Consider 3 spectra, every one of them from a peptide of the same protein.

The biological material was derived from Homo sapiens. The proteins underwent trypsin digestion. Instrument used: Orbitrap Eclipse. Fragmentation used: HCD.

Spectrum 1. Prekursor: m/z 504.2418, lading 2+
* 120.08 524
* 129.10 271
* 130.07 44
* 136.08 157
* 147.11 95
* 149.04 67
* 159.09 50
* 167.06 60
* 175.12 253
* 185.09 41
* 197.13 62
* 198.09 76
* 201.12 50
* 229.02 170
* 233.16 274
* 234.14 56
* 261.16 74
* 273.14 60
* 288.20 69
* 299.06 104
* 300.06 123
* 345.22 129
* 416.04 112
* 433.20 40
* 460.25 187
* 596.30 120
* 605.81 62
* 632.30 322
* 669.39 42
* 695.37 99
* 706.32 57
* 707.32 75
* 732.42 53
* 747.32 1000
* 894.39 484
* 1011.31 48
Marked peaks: {"120.08": "imm F", "175.12": "y1", "233.16": "a2", "261.16": "b2", "345.22": "y3", "433.20": "b4", "460.25": "y4", "632.30": "y6", "747.32": "y7", "894.39": "y8"}
Peptide: IFDGDDAVR
Confidence: 0.99
Other contenders: none in contention

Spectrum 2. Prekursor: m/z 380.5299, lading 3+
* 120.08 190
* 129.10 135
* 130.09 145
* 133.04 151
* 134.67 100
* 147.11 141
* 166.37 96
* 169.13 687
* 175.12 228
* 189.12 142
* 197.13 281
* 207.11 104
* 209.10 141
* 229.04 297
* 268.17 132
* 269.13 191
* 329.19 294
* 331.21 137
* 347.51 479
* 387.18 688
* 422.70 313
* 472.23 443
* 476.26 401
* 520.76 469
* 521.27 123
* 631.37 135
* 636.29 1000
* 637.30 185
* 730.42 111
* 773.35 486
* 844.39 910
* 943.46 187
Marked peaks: {"120.08": "imm F", "133.04": "imm C(cam)", "169.13": "a2", "175.12": "y1", "197.13": "b2", "209.10": "AH internal", "268.17": "PVA internal", "329.19": "y3", "347.51": "y9+++", "387.18": "y6++", "422.70": "y7++", "472.23": "y8++", "476.26": "y4", "520.76": "y9++", "636.29": "y5", "773.35": "y6", "844.39": "y7", "943.46": "y8"}
Peptide: VPVAHC[+57.0215]FGPR
Confidence: 0.99
Other contenders: none in contention

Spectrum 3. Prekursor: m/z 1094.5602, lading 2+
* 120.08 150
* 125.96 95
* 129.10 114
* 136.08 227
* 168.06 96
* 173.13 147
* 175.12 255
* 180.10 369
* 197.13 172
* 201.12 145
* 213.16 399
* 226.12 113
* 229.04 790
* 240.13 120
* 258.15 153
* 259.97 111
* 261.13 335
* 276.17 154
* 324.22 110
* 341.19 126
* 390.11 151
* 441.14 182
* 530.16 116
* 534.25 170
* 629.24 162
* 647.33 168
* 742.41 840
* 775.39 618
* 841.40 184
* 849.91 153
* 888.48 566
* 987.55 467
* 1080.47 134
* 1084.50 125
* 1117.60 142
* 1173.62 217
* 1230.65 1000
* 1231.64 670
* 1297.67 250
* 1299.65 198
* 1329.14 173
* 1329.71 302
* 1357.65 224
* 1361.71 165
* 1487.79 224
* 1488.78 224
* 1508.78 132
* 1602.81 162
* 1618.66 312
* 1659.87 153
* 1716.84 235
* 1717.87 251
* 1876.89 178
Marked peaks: {"173.13": "TV-CO internal", "175.12": "y1", "201.12": "TV internal", "213.16": "b2", "240.13": "GTV-H2O internal", "258.15": "GTV internal", "276.17": "y2", "390.11": "C[+57.0215]GGD internal", "534.25": "y4", "647.33": "y5", "775.39": "y7", "841.40": "b9-H2O", "888.48": "y8", "987.55": "y9", "1173.62": "y10", "1230.65": "y11", "1329.71": "y12", "1487.79": "y14", "1602.81": "y15", "1716.84": "y17", "1876.89": "y18"}
Peptide: VLVC[+57.0215]GGDGTVGWVLGALEETR
Confidence: 0.99
Other contenders: none in contention

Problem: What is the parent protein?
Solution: Diacylglycerol kinase theta (DGKQ, P52824).

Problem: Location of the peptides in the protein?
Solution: VPVAHCFGPR (118-127), IFDGDDAVR (302-310), VLVCGGDGTVGWVLGALEETR (641-661).

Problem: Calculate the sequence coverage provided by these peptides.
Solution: Together they cover 40 out of 942 residues (4%).